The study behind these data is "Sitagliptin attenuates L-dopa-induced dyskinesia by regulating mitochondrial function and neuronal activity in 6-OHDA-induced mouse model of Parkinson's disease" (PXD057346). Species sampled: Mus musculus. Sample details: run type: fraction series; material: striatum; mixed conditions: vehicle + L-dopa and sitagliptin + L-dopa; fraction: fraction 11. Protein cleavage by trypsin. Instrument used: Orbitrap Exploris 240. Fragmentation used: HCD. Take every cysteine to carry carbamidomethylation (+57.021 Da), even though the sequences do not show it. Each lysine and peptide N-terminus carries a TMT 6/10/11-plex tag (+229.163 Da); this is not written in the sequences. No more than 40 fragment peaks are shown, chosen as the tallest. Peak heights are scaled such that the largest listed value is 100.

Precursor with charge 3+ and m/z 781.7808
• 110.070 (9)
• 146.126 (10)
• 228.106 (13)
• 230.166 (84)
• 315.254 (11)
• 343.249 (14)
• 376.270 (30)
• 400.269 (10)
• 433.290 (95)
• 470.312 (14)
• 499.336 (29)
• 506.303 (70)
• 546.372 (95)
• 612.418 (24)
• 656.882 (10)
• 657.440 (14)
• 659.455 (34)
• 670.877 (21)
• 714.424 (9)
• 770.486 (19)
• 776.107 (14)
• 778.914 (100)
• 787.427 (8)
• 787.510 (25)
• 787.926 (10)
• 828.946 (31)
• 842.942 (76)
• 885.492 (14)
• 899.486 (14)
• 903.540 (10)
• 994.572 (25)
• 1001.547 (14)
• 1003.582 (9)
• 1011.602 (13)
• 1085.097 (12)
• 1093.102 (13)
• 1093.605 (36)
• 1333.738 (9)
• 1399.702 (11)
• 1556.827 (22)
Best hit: LGVLRQDLSETDQLLGK
Confidence in the match: 99%
Other possibilities: none found
Elemental formula: C97[13C]8H181N25[15N]2O32; Theoretical neutral mass: 2342.3575 Da; Precursor error: -15.7 ppm; Protein match: [F-actin]-monooxygenase MICAL1 (Mical1, Q8VDP3); Protein positions: 306-322; Protein's organism: Mus musculus; Neutral mass: 2342.321 Da; Order not fixed by the main ion series: R5-D7, L8-E10, T11-D12
Peaks accounted for: cleaved tag at 230.166; a1 at 315.254; b1 at 343.249; y1 at 376.270; b2 at 400.269; y2 at 433.290; b3 at 499.336; b7++ at 506.303; y3 at 546.372; b4 at 612.418; y4 at 659.455; b10++ at 670.877; y5-NH3 at 770.486; parent-NH3+++ at 776.107; b12++ at 778.914; y5 at 787.510; b13++ at 842.942; b14++ at 899.486; b7-NH3 at 994.572; y7 at 1003.582; b7 at 1011.602; b12 at 1556.827